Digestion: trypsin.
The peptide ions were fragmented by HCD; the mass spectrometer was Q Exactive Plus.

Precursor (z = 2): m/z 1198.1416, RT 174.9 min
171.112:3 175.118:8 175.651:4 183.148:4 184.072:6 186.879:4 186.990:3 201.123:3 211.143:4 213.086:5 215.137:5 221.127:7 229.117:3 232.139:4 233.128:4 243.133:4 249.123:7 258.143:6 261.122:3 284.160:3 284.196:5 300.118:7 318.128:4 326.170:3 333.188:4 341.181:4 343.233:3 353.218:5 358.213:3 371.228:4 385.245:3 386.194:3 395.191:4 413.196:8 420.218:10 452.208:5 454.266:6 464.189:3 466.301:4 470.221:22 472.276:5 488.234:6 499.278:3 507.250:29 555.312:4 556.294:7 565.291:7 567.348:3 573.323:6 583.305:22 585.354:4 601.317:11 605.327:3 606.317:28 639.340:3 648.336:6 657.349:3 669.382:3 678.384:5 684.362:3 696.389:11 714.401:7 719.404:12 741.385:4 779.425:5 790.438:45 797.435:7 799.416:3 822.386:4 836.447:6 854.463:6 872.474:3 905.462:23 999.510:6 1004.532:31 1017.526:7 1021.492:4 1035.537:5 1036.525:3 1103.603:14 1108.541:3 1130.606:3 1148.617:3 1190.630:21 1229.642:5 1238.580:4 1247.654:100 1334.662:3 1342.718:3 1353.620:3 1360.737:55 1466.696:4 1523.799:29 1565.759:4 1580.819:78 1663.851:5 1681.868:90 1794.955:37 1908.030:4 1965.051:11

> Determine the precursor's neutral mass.
First m/z − 1.00728, then × 2: 2394.269 Da.

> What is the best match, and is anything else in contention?
ETSLGLLTGYLGSVVDAIVSSTGR, probability 0.99

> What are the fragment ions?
[(171.112, "internal-LG"), (175.118, "y1+"), (201.123, "internal-SL"), (213.086, "b2-H2O+"), (215.137, "internal-LT"), (232.139, "y2+"), (258.143, "internal-SLG"), (284.196, "internal-LGL"), (300.118, "b3-H2O+"), (318.128, "b3+"), (333.188, "y3+"), (371.228, "internal-SLGL"), (385.245, "internal-GLLT"), (413.196, "b4-H2O+"), (420.218, "y4+"), (470.221, "b5-H2O+"), (488.234, "b5+"), (507.250, "y5+"), (573.323, "a6+"), (583.305, "b6-H2O+"), (601.317, "b6+"), (606.317, "y6+"), (696.389, "b7-H2O+"), (714.401, "b7+"), (719.404, "y7+"), (790.438, "y8+"), (797.435, "b8-H2O+"), (854.463, "b9-H2O+"), (872.474, "b9+"), (905.462, "y9+"), (1004.532, "y10+"), (1017.526, "b10-H2O+"), (1035.537, "b10+"), (1103.603, "y11+"), (1130.606, "b11-H2O+"), (1148.617, "b11+"), (1190.630, "y12+"), (1229.642, "y13-H2O+"), (1247.654, "y13+"), (1342.718, "y14-H2O+"), (1360.737, "y14+"), (1523.799, "y15+"), (1580.819, "y16+"), (1663.851, "y17-H2O+"), (1681.868, "y17+"), (1794.955, "y18+"), (1908.030, "y19+"), (1965.051, "y20+")]

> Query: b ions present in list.
b3, b5, b6, b7, b9, b10 and b11.

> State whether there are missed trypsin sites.
None.

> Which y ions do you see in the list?
y1, y2, y3, y4, y5, y6, y7, y8, y9, y10, y11, y12, y13, y14, y15, y16, y17, y18, y19 and y20.

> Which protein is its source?
RasGAP-activating-like protein 1 (Rasal1, Q9Z268), residues 408 to 431.